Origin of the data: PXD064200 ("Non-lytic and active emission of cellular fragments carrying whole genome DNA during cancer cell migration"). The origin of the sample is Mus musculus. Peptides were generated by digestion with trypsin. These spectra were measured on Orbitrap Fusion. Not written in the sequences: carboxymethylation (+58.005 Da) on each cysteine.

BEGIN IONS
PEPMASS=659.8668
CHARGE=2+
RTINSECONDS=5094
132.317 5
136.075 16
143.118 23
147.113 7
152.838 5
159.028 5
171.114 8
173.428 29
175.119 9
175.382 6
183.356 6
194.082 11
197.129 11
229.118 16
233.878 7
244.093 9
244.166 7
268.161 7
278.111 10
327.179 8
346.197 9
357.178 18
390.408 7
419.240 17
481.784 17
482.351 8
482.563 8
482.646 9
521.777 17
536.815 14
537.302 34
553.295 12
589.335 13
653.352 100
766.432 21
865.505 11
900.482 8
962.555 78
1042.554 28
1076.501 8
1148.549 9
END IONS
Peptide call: LDQPVIPHPFR
Conf.: high
PTMs: none; Molecular formula: C62H95N17O15; Precursor error: -0.2 ppm; Matched intensity: 57%; Backbone bonds with an ion: 7 of 10
Peak identities: 175.12 -> y_1+, 197.13 -> internal-PV, 229.12 -> b_2+, 244.09 -> internal-DQ, 327.18 -> y_5++, 357.18 -> b_3+, 419.24 -> y_3+, 481.78 -> y_8++, 537.30 -> y_9-NH3++, 553.30 -> b_5+, 653.35 -> y_5+, 766.43 -> y_6+, 865.51 -> y_7+, 900.48 -> b_8+, 962.56 -> y_8+